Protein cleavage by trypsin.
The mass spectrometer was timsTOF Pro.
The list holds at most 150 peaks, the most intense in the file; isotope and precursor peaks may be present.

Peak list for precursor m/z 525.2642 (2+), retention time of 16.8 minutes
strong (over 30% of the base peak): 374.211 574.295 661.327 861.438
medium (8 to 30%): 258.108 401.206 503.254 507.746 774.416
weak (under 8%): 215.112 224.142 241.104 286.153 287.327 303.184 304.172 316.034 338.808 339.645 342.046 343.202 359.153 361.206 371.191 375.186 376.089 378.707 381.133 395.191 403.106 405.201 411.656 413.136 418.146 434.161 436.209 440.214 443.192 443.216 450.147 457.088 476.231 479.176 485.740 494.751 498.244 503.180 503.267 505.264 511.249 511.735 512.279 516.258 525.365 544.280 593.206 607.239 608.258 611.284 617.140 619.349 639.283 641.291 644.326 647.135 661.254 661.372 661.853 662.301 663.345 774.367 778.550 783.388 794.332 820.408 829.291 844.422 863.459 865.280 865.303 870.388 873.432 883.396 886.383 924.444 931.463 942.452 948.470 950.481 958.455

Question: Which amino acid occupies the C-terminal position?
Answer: The residue is arginine (R).

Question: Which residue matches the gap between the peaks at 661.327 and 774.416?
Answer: The gap is 113.089, which matches leucine or isoleucine (L/I), residue mass 113.084.

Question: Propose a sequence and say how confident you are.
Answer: TSSLSAEAGAR
Confidence: 0.99

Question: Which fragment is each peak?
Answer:
661.327 → y7+
861.438 → y9+
574.295 → y6+
374.211 → y4+
774.416 → y8+
503.254 → y5+
258.108 → b3-H2O+
286.153 → y3-NH3+
375.186 → SSLS internal
378.707 → y8-H2O++
476.231 → b5+
516.258 → parent-H2O++
948.470 → y10+
359.153 → SAEA internal
371.191 → b4-H2O+
844.422 → y9-NH3+

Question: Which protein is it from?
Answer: Vitamin B12 receptor (CCNA_01826, A0A0H3C7I0), residues 176 to 186.